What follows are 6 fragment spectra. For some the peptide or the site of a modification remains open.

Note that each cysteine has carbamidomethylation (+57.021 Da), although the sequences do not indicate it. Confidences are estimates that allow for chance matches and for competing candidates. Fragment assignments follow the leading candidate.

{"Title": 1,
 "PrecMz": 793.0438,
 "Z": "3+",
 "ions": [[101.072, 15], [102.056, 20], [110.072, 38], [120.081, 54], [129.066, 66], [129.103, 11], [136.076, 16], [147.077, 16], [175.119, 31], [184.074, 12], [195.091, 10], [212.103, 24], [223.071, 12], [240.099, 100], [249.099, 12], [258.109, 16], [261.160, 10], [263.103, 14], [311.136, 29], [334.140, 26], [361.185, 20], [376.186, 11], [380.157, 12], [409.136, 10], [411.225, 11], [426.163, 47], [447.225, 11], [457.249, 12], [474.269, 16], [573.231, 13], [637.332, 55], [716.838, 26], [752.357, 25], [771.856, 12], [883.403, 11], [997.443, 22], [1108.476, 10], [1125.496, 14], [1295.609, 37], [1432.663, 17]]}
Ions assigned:
175.119 y1
361.185 y3
474.269 y4
637.332 y5
752.357 y6
883.403 y7
997.443 y8
1125.496 y9
1295.609 y11
1432.663 y12
716.838 y12++
258.109 b2
1108.476 y9-NH3
771.856 y13-H2O++
240.099 b2-H2O
311.136 b3-H2O
426.163 b4-H2O
573.231 b5-H2O
102.056 a1
261.160 FL internal
263.103 DF internal
334.140 ADF internal
376.186 DFL internal
447.225 ADFL internal
101.072 immonium Q
110.072 immonium H
120.081 immonium F
136.076 immonium Y
Top candidate: EQADFLIQHGLQNMDYLGER, probability 0.99
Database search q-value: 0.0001
Order taken from the database: E1-Q2, A3-Q8, G10-L11, G18-E19

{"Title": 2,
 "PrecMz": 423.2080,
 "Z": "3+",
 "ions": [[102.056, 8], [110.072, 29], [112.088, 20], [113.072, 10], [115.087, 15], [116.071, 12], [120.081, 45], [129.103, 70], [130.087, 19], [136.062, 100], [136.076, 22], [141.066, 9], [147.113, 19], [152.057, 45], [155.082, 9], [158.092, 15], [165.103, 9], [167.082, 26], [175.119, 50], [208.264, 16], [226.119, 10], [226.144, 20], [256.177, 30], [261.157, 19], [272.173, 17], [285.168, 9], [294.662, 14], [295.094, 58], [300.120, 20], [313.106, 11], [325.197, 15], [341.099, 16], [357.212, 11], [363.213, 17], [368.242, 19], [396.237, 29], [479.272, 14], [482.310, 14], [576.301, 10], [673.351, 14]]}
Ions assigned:
147.113 y1
261.157 y2
576.301 y5
673.351 y6
256.177 b2
129.103 y1-H2O
130.087 y1-NH3
357.212 y3-NH3
120.081 b2-NH3++
325.197 b3-H3PO4
396.237 b4-H3PO4
300.120 PSD internal
112.088 immonium R-NH3
Top candidate: RVS[+79.9663]ATPSDINK, probability 0.65; else RVSAT[+79.9663]PSDINK, probability 0.35
Positional isomers that this scan does not fully resolve.

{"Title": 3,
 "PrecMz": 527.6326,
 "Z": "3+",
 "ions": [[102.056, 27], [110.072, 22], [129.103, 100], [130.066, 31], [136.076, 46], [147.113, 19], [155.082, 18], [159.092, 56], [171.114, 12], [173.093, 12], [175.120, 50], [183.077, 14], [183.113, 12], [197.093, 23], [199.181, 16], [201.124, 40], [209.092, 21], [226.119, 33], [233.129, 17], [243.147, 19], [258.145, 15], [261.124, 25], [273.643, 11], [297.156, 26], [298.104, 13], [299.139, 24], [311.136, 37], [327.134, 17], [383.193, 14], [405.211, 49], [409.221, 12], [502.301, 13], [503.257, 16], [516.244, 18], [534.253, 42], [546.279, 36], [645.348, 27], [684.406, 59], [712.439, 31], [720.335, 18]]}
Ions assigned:
147.113 y1
684.406 y6
129.103 y1-H2O
258.145 y2-NH3
183.077 b2-H2O
298.104 b3-H2O
645.348 b12-NH3++
102.056 a1
173.093 a2
Top candidate: EADLLLNKPAQIQK, probability 0.60; else something unlisted, probability 0.40

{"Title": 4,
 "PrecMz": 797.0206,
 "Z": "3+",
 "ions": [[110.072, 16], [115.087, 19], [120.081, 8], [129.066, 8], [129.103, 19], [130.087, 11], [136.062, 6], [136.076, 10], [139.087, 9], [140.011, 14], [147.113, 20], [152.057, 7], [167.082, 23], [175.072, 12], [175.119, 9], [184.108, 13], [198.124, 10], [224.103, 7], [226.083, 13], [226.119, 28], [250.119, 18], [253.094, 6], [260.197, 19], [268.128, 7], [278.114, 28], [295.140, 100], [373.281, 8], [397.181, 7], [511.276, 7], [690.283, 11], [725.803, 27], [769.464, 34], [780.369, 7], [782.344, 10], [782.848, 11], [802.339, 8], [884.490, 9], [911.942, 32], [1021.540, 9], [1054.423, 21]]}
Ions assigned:
147.113 y1
260.197 y2
373.281 y3
769.464 y7
884.490 y8
1021.540 y9
511.276 y9++
911.942 y16++
175.072 b2
129.103 y1-H2O
130.087 y1-NH3
397.181 PNNA internal
110.072 immonium H
136.076 immonium Y
Top candidate: SSS[+79.9663]PQPSTYESHHDPNNALLK, probability 0.85; else something unlisted, probability 0.15
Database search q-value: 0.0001
Order taken from the database: S3-Q5, P6-H12, P15-A18

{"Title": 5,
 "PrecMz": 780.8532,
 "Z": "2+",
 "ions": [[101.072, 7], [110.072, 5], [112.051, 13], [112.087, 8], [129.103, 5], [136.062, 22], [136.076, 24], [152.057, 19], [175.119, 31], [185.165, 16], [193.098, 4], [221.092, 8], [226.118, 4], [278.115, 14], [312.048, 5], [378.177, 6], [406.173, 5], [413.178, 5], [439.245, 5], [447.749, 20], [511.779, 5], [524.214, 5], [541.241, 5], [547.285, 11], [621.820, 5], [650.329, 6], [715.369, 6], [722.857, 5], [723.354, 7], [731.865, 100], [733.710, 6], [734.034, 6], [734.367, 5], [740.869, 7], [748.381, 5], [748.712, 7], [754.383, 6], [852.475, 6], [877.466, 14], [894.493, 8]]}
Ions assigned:
175.119 y1
221.092 b2
278.115 b3
894.493 y8-H3PO4
447.749 y8-H3PO4++
511.779 y10-H3PO4++
621.820 y12-H3PO4++
650.329 y13-H3PO4++
193.098 a2
731.865 parent-H3PO4++
226.118 PQ internal
101.072 immonium Q
112.087 immonium R-NH3
136.076 immonium Y
Top candidate: YGGYGAPQAS[+79.9663]PTRR, probability 0.65; else YGGYGAPQASPT[+79.9663]RR, probability 0.25
Positional isomers that this scan does not fully resolve.

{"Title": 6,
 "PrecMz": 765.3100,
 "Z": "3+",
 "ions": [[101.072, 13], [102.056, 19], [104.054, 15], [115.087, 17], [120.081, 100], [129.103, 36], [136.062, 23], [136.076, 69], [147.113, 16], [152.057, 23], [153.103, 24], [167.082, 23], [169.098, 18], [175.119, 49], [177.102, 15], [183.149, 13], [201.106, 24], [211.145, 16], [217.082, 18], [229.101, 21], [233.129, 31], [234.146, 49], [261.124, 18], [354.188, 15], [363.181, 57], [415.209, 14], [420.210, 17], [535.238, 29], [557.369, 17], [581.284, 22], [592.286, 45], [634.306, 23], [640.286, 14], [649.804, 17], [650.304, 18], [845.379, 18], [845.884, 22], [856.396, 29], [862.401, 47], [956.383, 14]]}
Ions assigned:
147.113 y1
234.146 y2
420.210 y4
535.238 y5
634.306 y6
862.401 y8
129.103 y1-H2O
845.379 y8-NH3
354.188 b3-H2O
856.396 b9-H3PO4
102.056 immonium E
104.054 immonium M
120.081 immonium F
Top candidate: RNTTAGS[+79.9663]EGFDDTPMVDADSK, probability 0.45; else RNT[+79.9663]TAGSEGFDDTPMVDADSK, probability 0.25; else RNTT[+79.9663]AGSEGFDDTPMVDADSK, probability 0.15; else something unlisted, probability 0.15
Positional isomers that this scan does not fully resolve.

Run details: The sample was taken from Neurospora crassa. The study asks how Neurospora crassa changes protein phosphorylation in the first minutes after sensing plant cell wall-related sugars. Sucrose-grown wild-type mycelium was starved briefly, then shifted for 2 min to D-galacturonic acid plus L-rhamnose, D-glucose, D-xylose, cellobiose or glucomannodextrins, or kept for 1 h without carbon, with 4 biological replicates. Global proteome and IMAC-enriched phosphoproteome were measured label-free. enzyme=trypsin. Instrument of acquisition: Q Exactive.